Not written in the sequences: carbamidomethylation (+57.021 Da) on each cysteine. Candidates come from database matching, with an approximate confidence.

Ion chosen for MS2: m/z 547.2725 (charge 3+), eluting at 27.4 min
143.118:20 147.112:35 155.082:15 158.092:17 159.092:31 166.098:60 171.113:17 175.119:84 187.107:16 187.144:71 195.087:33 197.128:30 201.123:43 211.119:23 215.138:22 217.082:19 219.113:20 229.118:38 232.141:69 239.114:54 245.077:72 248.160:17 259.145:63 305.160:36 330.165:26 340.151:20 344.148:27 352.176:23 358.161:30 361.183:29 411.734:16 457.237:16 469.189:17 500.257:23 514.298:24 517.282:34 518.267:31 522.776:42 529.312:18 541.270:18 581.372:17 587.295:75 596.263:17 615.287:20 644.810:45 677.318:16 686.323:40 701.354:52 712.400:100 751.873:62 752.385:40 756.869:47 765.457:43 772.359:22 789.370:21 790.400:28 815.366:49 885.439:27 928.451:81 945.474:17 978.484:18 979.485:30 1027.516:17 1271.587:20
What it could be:
1) HTIDEVLEADREGR (confidence 99%)
PTMs: none
Precursor mass error: -0.3 ppm
Share of listed intensity explained: 64%
Source protein: Branched-chain-amino-acid aminotransferase (MMYC01_209154, A0A175VSQ7)
Species: Madurella mycetomatis
Precursor neutral mass: 1638.796 Da
Peak annotations:
175.119	y1
232.141	y2
361.183	y3
517.282	y4
259.145	y4^2
352.176	y6^2
945.474	y8
522.776	y9^2
587.295	y10^2
644.810	y11^2
701.354	y12^2
751.873	y13^2
239.114	b2
596.263	b5
158.092	y1-17
500.257	y4-17
615.287	y5-17
686.323	y6-17
815.366	y7-17
928.451	y8-17
1027.516	y9-17
1271.587	y11-17
677.318	b6-18
790.400	b7-18
211.119	a2
541.270	parent-18^3
187.144	TI-28 internal
197.128	TI-18 internal
201.123	ID-28 internal
215.138	TI internal
217.082	DE-28 internal
229.118	ID internal
245.077	DE internal
330.165	TID internal
340.151	IDE-18 internal
344.148	DEV internal
358.161	IDE internal

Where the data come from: The sample is from Madurella mycetomatis. Experimental condition: strain: MM55; material: mycelia; treatment: iron limitation; time: 7 days; medium: iron-deplete yeast nitrogen base with glucose and glutamine, pH 6.5; extract: SDS lysate, FASP tryptic digest. The digest was prepared with trypsin. Which instrument and fragmentation? Q Exactive and HCD.